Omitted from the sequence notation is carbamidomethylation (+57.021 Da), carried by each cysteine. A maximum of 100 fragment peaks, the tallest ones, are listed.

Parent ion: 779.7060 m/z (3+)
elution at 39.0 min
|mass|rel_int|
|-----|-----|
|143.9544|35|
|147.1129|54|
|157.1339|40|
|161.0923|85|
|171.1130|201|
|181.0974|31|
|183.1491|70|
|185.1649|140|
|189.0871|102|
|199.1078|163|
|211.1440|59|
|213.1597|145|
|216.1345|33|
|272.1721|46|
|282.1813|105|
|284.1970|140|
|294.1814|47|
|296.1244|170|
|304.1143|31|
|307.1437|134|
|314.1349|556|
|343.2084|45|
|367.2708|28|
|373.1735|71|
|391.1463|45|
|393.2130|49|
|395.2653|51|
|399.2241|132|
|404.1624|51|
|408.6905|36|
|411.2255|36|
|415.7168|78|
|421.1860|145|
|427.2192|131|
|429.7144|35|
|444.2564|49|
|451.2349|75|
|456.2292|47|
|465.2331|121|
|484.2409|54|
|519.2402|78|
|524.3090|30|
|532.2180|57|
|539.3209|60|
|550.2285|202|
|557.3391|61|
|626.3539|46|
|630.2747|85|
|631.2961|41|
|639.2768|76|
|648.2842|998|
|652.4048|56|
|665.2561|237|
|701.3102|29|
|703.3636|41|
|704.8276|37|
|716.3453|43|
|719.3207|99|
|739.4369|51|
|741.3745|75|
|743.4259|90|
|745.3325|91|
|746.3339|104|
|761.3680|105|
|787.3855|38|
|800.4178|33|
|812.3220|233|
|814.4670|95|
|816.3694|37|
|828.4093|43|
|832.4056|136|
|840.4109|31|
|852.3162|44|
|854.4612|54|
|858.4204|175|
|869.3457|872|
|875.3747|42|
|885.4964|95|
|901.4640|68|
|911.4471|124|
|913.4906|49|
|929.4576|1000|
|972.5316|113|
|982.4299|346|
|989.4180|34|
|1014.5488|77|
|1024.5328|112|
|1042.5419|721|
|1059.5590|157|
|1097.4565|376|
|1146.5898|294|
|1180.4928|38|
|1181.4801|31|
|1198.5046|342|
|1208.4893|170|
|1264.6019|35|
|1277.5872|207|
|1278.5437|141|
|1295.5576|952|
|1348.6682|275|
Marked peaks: {"147.1129": "y1", "161.0923": "a2", "171.1130": "internal LG", "181.0974": "internal PT-H2O", "183.1491": "internal PI-CO", "189.0871": "b2", "199.1078": "internal PT", "211.1440": "internal PI", "216.1345": "internal SK", "282.1813": "internal PIA", "296.1244": "internal PTD-H2O", "304.1143": "b3", "307.1437": "y2", "314.1349": "internal PTD", "373.1735": "b7²⁺", "391.1463": "b4", "395.2653": "internal PIAI", "404.1624": "y3-NH3", "411.2255": "internal EPIA", "421.1860": "y3", "427.2192": "internal IPTD", "429.7144": "b8²⁺", "456.2292": "b9-H2O²⁺", "465.2331": "b9²⁺", "484.2409": "internal PTDLG", "519.2402": "b5", "532.2180": "y4-H2O", "550.2285": "y4", "630.2747": "b6-H2O", "639.2768": "y11-H2O²⁺", "648.2842": "b6", "665.2561": "y5", "704.8276": "y12²⁺", "745.3325": "b7", "812.3220": "y6", "828.4093": "b16-NH3²⁺", "840.4109": "b8-H2O", "852.3162": "y7-NH3", "858.4204": "b8", "869.3457": "y7", "901.4640": "a9", "911.4471": "b9-H2O", "929.4576": "b9", "982.4299": "y8", "1014.5488": "a10", "1024.5328": "b10-H2O", "1042.5419": "b10", "1097.4565": "y9", "1180.4928": "y10-H2O", "1181.4801": "y10-NH3", "1198.5046": "y10", "1295.5576": "y11"}
Best hit: TSDSKEPIAIPTDLGFDENCK
Estimated confidence: confident, 99%
Theoretical neutral mass: 2336.0842 Da
Bond coverage: 19 of 20
Precursor neutral mass: 2336.096 Da
Order not shown by the fragments: T1-S2

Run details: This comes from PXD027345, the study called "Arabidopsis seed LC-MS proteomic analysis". Sample organism: Arabidopsis thaliana. Experimental condition: strain: Columbia-0; material: germinating seeds; genotype: wild type; extract: total protein, chloroform/methanol precipitation, tryptic digest. The protease here was trypsin. Precursors were fragmented using HCD; instrument: Q Exactive HF.